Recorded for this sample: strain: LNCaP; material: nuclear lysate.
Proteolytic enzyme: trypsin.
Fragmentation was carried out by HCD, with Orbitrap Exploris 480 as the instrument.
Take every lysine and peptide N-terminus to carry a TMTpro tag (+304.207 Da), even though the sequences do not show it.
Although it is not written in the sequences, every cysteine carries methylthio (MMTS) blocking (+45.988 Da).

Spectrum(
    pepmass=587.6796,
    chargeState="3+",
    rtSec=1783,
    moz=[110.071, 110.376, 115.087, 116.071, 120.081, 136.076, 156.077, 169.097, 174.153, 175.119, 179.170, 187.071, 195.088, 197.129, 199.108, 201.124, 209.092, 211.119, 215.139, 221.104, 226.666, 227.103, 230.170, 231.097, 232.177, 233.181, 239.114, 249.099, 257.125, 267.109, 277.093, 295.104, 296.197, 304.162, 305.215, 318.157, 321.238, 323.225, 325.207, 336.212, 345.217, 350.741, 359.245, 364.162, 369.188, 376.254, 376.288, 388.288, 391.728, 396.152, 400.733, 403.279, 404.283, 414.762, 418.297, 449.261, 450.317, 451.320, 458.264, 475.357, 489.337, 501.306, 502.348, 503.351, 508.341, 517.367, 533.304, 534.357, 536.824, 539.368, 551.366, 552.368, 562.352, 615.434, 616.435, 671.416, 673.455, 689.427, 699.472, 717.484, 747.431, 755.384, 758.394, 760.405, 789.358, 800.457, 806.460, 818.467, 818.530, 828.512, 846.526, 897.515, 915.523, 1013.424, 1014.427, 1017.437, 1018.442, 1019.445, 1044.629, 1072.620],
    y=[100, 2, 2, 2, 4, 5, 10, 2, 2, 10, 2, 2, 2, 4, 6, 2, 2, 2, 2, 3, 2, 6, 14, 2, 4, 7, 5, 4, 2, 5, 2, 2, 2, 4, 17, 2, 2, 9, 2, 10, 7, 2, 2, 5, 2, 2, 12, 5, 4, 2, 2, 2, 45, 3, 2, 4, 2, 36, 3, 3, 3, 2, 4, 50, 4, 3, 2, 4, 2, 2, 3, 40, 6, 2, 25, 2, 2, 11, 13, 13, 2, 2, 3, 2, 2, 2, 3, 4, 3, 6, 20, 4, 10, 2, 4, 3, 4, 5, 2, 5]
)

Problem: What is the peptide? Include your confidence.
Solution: VVITEPEHTK - 0.99

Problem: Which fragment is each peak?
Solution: 110.071 immonium H | 197.129 int. IT-H2O | 199.108 int. EP-CO | 209.092 int. EP-H2O | 211.119 int. HT-CO | 215.139 int. IT | 221.104 int. HT-H2O | 227.103 int. EP | 231.097 int. TE | 239.114 int. HT | 249.099 int. EH-H2O | 267.109 int. EH | 305.215 intact tag | 336.212 y3-H2O 2+ | 345.217 y3 2+ | 364.162 int. PEH | 376.288 a1 | 400.733 y4-H2O 2+ | 404.283 b1 | 449.261 y5-H2O 2+ | 451.320 y1 | 458.264 y5 2+ | 475.357 a2 | 503.351 b2 | 534.357 y2-H2O | 552.368 y2 | 616.435 b3 | 671.416 y3-H2O | 689.427 y3 | 699.472 b4-H2O | 717.484 b4 | 800.457 y4-H2O | 818.467 y4 | 818.530 a5 | 828.512 b5-H2O | 846.526 b5 | 897.515 y5-H2O | 915.523 y5 | 1044.629 a7 | 1072.620 b7